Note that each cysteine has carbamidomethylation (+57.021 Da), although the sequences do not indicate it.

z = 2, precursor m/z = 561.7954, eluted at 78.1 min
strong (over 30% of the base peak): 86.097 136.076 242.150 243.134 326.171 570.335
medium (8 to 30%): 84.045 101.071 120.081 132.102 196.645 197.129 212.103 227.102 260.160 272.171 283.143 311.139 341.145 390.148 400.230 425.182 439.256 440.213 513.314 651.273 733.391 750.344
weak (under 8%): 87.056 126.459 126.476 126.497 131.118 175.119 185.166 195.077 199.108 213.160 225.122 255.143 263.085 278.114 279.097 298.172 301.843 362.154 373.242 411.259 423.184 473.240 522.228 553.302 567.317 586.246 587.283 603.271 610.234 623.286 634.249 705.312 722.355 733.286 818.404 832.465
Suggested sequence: FYNPEVIQL
Certainty: very strong, 99%
Other possibilities: none in contention
Molecular formula: C54H79N11O15; Precursor error: +0.5 ppm; Explained intensity: 72%; Bonds covered: 7 of 8; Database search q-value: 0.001; Protein: Phosphoglucomutase (SMACR_04221, A0A8S8ZTC5); Position in protein: 62-70; Cleavage: one end was not made by the enzyme; Order not fixed by the main ion series: F1-Y2
Labelled peaks:
84.05 imm(E-H2O)
86.10 imm(L/I)
87.06 imm(N)
101.07 imm(Q)
120.08 imm(F)
132.10 y1
136.08 imm(Y)
185.17 VI-CO internal
199.11 PE-CO internal
212.10 NP internal
213.16 VI internal
227.10 PE internal
242.15 y2-H2O
243.13 y2-NH3
260.16 y2
278.11 YN internal
283.14 a2
311.14 b2
326.17 PEV internal
341.15 NPE internal
373.24 y3
425.18 b3
439.26 PEVI internal
440.21 NPEV internal
522.23 b4
567.32 PEVIQ internal
623.29 a5
634.25 b5-NH3
651.27 b5
750.34 b6

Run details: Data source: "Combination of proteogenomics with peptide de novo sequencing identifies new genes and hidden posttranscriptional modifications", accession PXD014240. Source organism: Sordaria macrospora. Recorded for this sample: strain: R19027 (wild type); genotype: wild type; genome: PRJNA391581; material: mycelium; time: 7 days; medium: BMM liquid medium; method: trypsin digestion, pH 8. The enzyme used for digestion was trypsin.